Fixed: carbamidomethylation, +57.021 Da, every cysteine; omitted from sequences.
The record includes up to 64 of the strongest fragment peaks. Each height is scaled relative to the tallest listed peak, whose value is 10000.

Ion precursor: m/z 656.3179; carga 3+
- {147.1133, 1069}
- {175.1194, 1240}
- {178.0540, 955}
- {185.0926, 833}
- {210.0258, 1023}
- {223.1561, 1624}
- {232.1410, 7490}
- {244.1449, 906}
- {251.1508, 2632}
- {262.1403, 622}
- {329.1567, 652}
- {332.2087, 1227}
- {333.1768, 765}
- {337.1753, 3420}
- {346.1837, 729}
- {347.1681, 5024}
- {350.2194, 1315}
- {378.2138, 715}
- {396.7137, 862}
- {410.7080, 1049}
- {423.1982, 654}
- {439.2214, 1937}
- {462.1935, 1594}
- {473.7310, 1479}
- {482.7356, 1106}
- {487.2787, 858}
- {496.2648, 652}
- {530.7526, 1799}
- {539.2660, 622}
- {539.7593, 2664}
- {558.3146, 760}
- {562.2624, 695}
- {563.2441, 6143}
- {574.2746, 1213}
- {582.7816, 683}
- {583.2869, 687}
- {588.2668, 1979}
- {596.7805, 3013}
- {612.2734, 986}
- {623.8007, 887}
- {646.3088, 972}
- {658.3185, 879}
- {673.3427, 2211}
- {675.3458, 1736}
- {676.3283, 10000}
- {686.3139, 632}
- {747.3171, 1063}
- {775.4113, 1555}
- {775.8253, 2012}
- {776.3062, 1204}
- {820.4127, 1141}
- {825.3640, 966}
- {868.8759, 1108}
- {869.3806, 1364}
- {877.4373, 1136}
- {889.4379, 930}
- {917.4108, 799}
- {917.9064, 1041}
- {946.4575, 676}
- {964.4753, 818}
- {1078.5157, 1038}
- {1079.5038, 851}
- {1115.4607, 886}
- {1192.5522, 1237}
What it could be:
1. HLVHADFGSNNVLTDN(deam)GR	very high
Modifications: deamidation on N16
Chemical formula: C83H127N27O29
Calculated mass: 1965.9293 Da
Precursor mass error: +1.3 ppm
Explained intensity: 72%
Backbone bonds with an ion: 16 of 17
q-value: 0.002
Protein's organism: Gibberella zeae
Measured neutral mass: 1965.932 Da
Residues the ladder does not order: H1-L2
Annotation: 175.12 = y_1 +R; 232.14 = y_2 +G; 347.17 = y_3 +N(deam); 462.19 = y_4 +D; 563.24 = y_5 +T; 676.33 = y_6 +L; 889.44 = y_8 +NV; 574.27 = y_11^2 +GSN; 251.15 = b_2 +HL; 350.22 = b_3 +V; 487.28 = b_4 +H; 244.14 = b_4^2; 558.31 = b_5 +A; 673.34 = b_6 +D; 337.18 = b_6^2; 820.41 = b_7 +F; 410.71 = b_7^2; 877.44 = b_8 +G; 439.22 = b_8^2; 964.48 = b_9 +S; 482.74 = b_9^2; 1078.52 = b_10 +N; 539.76 = b_10^2; 1192.55 = b_11 +N; 596.78 = b_11^2; 646.31 = b_12^2 +V; 329.16 = y_3-H2O; 658.32 = y_6-H2O; 332.21 = b_3-H2O; 946.46 = b_9-H2O; 473.73 = b_9-H2O^2; 530.75 = b_10-H2O^2; 588.27 = b_11-NH3^2; 223.16 = a_2; 423.20 = int VHAD

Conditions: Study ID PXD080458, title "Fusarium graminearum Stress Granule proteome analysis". The specimen is from Fusarium graminearum. Stress granule-enriched fraction separated by SDS-PAGE; bands excised and trypsin digested; EASY-nLC-1000 with PepMap C18, 90 min gradient; Q Exactive, positive mode, data-dependent top-10 HCD. Experimental condition: extract: stress granule-enriched fraction. Digested with trypsin. MS/MS acquired on Q Exactive.